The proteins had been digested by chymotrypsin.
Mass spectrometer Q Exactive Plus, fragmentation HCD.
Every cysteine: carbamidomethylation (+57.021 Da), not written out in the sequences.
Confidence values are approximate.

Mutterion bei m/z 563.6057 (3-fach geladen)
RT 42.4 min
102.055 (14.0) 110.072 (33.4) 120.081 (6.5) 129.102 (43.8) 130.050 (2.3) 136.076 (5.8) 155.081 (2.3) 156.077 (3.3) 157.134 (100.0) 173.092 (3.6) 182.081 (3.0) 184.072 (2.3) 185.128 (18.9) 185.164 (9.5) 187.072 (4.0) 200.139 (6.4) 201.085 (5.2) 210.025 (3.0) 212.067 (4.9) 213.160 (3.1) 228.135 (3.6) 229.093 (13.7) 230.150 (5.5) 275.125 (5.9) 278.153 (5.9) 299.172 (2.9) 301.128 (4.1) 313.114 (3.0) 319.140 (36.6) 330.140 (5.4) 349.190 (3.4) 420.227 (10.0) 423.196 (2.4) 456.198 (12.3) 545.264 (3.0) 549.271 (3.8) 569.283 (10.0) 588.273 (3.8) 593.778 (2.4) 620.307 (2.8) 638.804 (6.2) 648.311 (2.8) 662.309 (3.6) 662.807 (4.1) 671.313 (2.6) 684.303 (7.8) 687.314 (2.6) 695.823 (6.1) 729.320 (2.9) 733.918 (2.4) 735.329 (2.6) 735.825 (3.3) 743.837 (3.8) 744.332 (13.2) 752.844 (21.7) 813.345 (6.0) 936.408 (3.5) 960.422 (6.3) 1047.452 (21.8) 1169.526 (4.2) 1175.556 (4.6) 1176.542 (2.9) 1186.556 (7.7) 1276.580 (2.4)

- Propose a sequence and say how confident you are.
  AINNTKSFEDIHHY
How sure: confident, 99%

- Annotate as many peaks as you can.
  182.081 → y1 +Y
319.140 → y2 +H
456.198 → y3 +H
569.283 → y4 +I
684.303 → y5 +D
813.345 → y6 +E
960.422 → y7 +F
1047.452 → y8 +S
1175.556 → y9 +K
588.273 → y9++
1276.580 → y10 +T
638.804 → y10++
695.823 → y11++ +N
752.844 → y12++ +N
185.128 → b2 +AI
299.172 → b3 +N
301.128 → y2-H2O
687.314 → y11-NH3++
743.837 → y12-H2O++
744.332 → y12-NH3++
157.134 → a2
200.139 → int. IN-CO
228.135 → int. IN
229.093 → int. NN
230.150 → int. TK
275.125 → int. HH
330.140 → int. NNT
102.055 → E immonium
110.072 → H immonium
120.081 → F immonium
136.076 → Y immonium

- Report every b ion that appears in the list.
  b2 and b3.